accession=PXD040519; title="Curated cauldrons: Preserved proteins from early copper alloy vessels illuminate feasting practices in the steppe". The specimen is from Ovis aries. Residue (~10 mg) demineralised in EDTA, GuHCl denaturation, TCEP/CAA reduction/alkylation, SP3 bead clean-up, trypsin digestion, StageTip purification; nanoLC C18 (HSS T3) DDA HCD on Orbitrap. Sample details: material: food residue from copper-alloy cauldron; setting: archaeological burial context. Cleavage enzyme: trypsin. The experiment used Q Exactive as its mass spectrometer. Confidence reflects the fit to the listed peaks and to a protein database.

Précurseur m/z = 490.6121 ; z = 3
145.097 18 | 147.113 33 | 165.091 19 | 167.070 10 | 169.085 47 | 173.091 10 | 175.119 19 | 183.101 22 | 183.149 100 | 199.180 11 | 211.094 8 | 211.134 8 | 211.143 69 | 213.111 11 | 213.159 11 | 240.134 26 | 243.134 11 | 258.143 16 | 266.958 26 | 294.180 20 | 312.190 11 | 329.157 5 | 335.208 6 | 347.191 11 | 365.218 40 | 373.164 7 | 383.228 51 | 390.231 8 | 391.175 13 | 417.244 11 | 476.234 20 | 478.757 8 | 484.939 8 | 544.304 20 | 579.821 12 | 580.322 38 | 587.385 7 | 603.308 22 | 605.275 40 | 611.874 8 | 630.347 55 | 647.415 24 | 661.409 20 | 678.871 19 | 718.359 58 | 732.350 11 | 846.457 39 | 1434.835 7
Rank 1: [Delta:H(2)C(2)]-LATALQKLEEAEK
Conf.: 75%
Runners-up: none close
Neutral mass: 1468.814 Da
Peak identities:
y1	147.113
y3	347.191
y4	476.234
y5	605.275
y6	718.359
y7	846.457
y9 2+	544.304
y10 2+	579.821
y11 2+	630.347
b2	211.143
b3	312.190
b4	383.228
y2-H2O	258.143
y8-H2O 2+	478.757
b3-H2O	294.180
b4-H2O	365.218
a2	183.149
parent-NH3 3+	484.939
int. AT-CO	145.097
int. AT	173.091
int. LE	243.134